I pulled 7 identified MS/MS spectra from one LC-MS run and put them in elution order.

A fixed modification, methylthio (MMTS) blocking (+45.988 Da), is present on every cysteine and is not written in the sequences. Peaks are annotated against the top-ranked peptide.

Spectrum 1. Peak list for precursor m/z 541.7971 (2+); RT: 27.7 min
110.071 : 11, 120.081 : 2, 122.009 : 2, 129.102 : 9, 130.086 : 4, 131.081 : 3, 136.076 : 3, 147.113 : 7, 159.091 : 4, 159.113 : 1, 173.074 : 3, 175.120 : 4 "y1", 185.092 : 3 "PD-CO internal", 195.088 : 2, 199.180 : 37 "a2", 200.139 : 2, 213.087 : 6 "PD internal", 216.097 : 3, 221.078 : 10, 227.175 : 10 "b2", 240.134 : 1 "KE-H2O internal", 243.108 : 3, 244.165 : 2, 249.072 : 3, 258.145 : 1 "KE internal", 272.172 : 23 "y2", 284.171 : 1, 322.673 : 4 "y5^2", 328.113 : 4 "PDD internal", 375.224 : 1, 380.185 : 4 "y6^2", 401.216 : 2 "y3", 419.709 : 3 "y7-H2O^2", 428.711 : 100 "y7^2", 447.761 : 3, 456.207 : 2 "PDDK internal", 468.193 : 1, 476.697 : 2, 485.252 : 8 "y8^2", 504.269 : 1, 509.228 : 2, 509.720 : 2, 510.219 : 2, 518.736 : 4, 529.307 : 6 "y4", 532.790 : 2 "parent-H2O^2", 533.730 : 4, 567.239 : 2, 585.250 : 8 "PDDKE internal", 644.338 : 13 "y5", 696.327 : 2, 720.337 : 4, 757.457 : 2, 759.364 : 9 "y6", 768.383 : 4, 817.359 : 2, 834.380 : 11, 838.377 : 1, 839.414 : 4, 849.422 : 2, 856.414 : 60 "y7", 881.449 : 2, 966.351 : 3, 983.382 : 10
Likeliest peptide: LLPDDKEPR
Estimated confidence: 99%
Bonds covered: 8 of 8; Residues whose order the peaks leave open: none

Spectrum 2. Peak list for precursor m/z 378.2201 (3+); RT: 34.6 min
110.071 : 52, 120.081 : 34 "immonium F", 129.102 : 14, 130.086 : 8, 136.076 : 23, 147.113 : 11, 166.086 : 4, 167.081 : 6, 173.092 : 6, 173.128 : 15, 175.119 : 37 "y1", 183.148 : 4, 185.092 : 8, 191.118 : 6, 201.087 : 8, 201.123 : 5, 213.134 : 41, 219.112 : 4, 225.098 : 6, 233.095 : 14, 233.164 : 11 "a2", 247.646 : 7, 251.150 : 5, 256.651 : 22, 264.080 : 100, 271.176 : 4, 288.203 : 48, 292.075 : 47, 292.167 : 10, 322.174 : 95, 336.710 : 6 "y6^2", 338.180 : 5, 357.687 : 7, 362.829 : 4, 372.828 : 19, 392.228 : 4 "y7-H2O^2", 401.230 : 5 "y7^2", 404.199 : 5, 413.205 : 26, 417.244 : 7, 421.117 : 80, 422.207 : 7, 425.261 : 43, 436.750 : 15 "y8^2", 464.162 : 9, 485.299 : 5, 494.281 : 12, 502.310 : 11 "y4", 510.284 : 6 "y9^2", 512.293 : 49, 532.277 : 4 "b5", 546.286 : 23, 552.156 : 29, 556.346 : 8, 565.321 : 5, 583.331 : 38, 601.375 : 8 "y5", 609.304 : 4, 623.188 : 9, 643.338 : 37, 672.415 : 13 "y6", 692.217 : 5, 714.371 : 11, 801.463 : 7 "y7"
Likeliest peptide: LFAEAVQKAR
Estimated confidence: 90%
Bonds covered: 7 of 9; Taxon: Rattus norvegicus; Residues whose order the peaks leave open: Q7-A9

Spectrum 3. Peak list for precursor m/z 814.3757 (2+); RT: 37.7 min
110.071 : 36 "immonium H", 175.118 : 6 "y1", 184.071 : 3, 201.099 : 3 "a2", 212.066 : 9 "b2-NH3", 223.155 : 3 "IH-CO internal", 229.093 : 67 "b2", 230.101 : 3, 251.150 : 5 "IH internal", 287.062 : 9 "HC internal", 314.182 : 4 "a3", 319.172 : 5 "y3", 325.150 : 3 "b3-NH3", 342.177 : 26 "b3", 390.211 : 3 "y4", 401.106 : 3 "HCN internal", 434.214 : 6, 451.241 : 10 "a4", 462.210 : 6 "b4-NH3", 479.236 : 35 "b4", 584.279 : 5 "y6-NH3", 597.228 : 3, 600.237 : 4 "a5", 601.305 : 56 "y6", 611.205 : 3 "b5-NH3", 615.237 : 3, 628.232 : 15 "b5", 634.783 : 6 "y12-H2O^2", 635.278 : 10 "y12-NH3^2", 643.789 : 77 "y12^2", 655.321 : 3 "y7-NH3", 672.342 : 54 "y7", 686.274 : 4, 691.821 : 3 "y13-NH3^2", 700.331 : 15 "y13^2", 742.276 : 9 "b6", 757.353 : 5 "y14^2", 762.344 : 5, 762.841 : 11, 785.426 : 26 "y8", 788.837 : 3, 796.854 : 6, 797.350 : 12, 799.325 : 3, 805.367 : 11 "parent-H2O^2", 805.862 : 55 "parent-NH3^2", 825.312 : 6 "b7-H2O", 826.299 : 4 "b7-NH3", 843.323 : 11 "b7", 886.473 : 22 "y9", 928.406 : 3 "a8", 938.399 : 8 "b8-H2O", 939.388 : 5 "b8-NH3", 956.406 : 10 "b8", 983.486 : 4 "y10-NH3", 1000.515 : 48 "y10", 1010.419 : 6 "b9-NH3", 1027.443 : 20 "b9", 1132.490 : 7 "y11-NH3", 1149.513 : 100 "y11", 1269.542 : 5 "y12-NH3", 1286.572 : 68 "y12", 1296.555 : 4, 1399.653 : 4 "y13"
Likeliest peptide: NNIHCNTIAPNAGSR
Estimated confidence: 99%
Bonds covered: 12 of 14; Taxon: Rattus norvegicus; Residues whose order the peaks leave open: P10-N11, G13-S14

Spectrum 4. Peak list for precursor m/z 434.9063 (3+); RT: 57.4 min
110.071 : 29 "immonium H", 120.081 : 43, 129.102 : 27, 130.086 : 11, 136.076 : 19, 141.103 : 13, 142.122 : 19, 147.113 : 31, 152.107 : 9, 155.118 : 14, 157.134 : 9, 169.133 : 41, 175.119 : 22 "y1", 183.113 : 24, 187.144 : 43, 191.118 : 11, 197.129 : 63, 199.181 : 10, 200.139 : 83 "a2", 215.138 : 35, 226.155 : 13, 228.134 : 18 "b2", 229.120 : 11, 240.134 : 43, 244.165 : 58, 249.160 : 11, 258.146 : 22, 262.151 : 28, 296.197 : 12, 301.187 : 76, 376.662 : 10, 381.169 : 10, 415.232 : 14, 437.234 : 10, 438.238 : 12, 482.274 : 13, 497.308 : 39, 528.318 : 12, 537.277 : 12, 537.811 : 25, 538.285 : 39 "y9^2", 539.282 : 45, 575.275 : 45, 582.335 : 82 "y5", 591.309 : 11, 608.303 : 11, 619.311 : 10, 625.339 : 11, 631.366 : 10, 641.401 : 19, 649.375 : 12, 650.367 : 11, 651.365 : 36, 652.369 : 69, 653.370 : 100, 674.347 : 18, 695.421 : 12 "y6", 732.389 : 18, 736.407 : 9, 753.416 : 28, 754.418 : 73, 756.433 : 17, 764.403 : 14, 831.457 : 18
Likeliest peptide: LNWGHIPVNPR
Estimated confidence: 90%
Bonds covered: 4 of 10; Taxon: Rattus norvegicus; Residues whose order the peaks leave open: L1-N2, W3-H5, P7-P10

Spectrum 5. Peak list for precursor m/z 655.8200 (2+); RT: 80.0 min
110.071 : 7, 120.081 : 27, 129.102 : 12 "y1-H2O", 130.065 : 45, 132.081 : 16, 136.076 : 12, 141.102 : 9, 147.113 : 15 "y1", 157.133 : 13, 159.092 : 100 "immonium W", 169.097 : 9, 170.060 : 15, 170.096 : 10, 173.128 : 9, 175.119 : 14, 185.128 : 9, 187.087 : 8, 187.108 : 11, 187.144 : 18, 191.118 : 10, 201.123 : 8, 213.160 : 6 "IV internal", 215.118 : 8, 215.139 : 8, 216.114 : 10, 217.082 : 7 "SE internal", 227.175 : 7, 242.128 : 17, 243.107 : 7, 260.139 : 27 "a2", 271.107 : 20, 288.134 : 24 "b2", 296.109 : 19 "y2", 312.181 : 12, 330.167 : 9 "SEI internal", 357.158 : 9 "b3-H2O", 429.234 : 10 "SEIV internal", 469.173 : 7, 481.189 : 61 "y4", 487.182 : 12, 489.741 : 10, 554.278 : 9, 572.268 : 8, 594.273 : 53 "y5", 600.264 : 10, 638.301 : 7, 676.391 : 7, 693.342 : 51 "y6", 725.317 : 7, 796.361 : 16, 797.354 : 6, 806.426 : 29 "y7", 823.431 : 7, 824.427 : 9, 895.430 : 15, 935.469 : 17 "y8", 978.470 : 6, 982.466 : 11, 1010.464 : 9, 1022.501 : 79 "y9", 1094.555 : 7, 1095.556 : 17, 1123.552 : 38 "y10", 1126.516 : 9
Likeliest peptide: WTSEIVIGQCK with an M+1 precursor
Estimated confidence: 90%
Bonds covered: 9 of 10; Residues whose order the peaks leave open: G8-Q9

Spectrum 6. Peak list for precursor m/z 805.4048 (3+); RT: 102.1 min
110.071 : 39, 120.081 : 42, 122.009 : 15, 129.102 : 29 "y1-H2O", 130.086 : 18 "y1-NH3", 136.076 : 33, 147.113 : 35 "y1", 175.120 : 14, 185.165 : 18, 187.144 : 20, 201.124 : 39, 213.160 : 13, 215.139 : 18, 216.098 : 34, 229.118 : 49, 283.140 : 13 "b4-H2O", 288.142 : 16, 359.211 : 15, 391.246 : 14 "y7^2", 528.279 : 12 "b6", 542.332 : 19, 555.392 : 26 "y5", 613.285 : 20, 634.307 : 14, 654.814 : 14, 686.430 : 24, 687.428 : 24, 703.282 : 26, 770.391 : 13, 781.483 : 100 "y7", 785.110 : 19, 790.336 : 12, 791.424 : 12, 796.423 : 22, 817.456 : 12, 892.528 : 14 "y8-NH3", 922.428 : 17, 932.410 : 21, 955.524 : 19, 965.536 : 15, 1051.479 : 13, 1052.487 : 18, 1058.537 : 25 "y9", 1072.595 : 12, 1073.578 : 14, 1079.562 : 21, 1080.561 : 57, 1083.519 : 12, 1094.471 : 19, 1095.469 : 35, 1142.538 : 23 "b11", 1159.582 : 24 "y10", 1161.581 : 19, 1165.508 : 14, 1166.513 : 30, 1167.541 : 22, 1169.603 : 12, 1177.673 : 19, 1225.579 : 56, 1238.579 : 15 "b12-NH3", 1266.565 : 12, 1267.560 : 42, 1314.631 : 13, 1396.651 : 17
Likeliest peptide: GGSVQVLEDQELTCQPEPLVVK
Estimated confidence: 90%
Bonds covered: 7 of 21; Taxon: Rattus norvegicus; Residues whose order the peaks leave open: G1-V6, L7-E11, C14-Q15, P16-E17, P18-V21

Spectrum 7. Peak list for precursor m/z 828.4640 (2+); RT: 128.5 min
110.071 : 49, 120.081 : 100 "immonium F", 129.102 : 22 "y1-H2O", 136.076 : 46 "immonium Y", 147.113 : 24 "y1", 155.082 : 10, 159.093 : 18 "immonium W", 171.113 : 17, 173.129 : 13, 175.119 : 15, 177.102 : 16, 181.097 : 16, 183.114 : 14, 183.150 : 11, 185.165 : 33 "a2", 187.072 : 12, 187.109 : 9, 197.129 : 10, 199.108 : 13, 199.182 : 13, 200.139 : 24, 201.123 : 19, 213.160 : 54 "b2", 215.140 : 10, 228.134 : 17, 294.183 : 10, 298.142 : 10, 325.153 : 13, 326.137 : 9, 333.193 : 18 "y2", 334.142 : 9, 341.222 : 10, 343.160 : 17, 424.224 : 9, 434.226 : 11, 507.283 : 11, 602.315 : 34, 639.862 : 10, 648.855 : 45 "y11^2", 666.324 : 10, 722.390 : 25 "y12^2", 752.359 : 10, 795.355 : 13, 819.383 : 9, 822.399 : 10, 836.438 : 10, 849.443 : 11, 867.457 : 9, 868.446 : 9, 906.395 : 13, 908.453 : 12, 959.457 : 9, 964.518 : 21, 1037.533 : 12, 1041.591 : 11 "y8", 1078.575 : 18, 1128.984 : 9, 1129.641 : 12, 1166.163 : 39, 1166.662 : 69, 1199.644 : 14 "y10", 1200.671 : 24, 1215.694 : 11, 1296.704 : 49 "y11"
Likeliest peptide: VLFPGTGYLYLVWK
Estimated confidence: 90%
Bonds covered: 6 of 13; Taxon: Rattus norvegicus; Residues whose order the peaks leave open: V1-L2, G5-T6, G7-V12

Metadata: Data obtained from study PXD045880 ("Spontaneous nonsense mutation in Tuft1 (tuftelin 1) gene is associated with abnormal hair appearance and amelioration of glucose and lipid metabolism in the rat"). Derived from Rattus norvegicus. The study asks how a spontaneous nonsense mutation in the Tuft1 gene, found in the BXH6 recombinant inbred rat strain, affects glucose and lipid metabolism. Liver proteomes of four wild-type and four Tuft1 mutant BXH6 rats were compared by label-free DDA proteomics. The sample: strain: BXH6 recombinant inbred; material: liver; genotype: Tuft1 nonsense mutant. The digest was prepared with trypsin. Precursors were fragmented using HCD; instrument: Orbitrap Exploris 480.